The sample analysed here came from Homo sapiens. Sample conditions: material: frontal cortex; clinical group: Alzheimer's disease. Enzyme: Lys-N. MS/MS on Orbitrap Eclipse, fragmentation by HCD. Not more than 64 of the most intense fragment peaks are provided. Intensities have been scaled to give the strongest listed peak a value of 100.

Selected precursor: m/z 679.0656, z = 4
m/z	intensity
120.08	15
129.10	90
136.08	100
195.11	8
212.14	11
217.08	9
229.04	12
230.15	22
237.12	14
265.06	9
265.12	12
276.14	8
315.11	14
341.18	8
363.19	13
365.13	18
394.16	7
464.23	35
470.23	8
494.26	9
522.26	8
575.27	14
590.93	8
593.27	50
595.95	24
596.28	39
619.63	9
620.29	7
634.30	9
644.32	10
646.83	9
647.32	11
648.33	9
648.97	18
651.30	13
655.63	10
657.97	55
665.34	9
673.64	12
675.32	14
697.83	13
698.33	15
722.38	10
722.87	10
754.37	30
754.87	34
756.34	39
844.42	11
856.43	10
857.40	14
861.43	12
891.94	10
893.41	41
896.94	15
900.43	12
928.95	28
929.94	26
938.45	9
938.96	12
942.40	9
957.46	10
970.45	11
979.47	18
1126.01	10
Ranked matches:
1. KM(ox)LPDKDC(cam)RYALYDATYETKES: firm, 99%
Modified residues: oxidation on M2 and carbamidomethylation on C8
Calculated mass: 2712.2411 Da
Precursor error: -2.9 ppm
Share of listed intensity explained: 52%
Bonds covered: 11 of 21
Source protein: Cofilin-1 (CFL1, P23528)
Taxon: Homo sapiens
Order taken from the database: K1-M2, P4-D7, C8-A11, Y13-D14, K20-S22
Labelled peaks:
mz,ion
136.08,Imm-Y
195.11,b3²⁺
217.08,y2-H2O
230.15,internal-TK
237.12,internal-TY-CO
265.12,internal-TY
276.14,b2
341.18,internal-PDK
363.19,y3
464.23,y4
522.26,internal-YETK
575.27,y5-H2O
593.27,y5
595.95,b14³⁺
596.28,b14³⁺ 13C
619.63,b15³⁺
651.30,y11-H2O²⁺
697.83,b11²⁺
698.33,b11²⁺ 13C
754.37,b12²⁺
756.34,y6
844.42,b7
857.40,y7
893.41,b14²⁺
928.95,b15²⁺
970.45,b16-H2O²⁺
979.47,b16²⁺